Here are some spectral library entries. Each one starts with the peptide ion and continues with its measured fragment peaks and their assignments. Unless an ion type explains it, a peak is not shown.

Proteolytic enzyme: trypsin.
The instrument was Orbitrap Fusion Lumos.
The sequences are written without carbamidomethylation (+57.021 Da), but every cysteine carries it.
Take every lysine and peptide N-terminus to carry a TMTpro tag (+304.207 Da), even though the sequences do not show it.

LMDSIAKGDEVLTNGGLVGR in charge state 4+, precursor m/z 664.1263
232.140	13	y2
305.214	25	intact tag
331.209	15	y3
418.298	32	b1
501.314	16	y5
504.346	14	int(AK)
549.336	17	b2
558.335	52	y6
605.356	18	int(KGD)
672.378	60	y7
676.395	24	int(AKGD)
684.415	55	b7++
733.387	52	b4-H2O
751.397	100	b4
756.400	16	y8-NH3
770.438	35	b9++
773.425	92	y8
834.959	91	b10++
884.494	35	b11++
886.508	57	y9
Chance of being right: 99%